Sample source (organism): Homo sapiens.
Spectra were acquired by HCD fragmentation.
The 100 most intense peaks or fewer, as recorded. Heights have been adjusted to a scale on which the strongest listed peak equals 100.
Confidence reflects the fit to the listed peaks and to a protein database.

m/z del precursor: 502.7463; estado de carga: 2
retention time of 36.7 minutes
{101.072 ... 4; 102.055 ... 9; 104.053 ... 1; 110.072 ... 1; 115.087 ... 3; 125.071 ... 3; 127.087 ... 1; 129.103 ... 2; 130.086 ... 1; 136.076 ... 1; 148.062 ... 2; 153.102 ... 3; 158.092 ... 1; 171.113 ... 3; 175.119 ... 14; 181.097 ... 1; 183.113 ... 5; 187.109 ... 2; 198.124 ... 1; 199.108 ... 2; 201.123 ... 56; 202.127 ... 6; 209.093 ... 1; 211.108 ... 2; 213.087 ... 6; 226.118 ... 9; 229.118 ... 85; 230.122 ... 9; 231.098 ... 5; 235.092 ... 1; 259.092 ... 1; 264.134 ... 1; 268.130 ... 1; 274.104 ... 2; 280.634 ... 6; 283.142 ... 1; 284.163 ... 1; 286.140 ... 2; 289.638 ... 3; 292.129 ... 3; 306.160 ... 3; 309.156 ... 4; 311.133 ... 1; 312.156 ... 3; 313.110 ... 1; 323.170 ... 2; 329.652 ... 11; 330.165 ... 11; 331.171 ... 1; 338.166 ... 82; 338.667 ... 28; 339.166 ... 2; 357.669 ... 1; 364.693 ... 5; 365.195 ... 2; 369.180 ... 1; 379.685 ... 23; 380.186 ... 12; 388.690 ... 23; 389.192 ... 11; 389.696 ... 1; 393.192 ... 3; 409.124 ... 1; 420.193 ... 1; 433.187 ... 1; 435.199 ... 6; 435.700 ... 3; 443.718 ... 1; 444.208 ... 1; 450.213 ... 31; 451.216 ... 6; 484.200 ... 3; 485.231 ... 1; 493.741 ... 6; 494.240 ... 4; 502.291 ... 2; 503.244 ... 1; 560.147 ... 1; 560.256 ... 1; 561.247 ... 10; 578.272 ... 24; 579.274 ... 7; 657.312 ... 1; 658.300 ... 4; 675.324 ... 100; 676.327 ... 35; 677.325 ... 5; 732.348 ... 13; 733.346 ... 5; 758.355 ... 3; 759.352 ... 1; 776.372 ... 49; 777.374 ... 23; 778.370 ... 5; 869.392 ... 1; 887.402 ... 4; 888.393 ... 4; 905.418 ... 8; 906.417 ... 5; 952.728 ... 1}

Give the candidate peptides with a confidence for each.
#1 VETPQGSMR	0.99

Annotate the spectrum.
y1	175.119
y2	306.160
y3	393.192
y4	450.213
y5	578.272
y5(2+)	289.638
y6	675.324
y6(2+)	338.166
y7	776.372
y7(2+)	388.690
y8	905.418
b2	229.118
b3	330.165
y1-NH3	158.092
y4-NH3	433.187
y5-H2O	560.256
y5-NH3	561.247
y5-H2O(2+)	280.634
y6-H2O	657.312
y6-NH3	658.300
y6-NH3(2+)	329.652
y7-H2O	758.355
y7-H2O(2+)	379.685
y8-H2O	887.402
y8-NH3	888.393
y8-H2O(2+)	444.208
b2-H2O	211.108
b3-H2O	312.156
a2	201.123
p-H2O(2+)	493.741
internal TP-CO	171.113
internal TP-H2O	181.097
internal PQ-CO	198.124
internal TP	199.108
internal ET-H2O	213.087
internal PQ	226.118
internal ET	231.098
internal PQG	283.142
Imm-Q	101.072
Imm-E	102.055
Imm-M	104.053
a2 iso1	202.127
b2 iso1	230.122
b3 iso1	331.171
y6(2+) iso1	338.667
y6(2+) iso2	339.166
y7-H2O(2+) iso1	380.186
y7(2+) iso1	389.192
y7(2+) iso2	389.696
y4 iso1	451.216
p-H2O(2+) iso1	494.240
y5 iso1	579.274
y6 iso1	676.327
y6 iso2	677.325
y7 iso1	777.374
y8 iso1	906.417

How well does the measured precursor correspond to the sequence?
Against the calculated m/z of 502.7451, the error is +2.4 ppm.

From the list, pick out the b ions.
b2 and b3.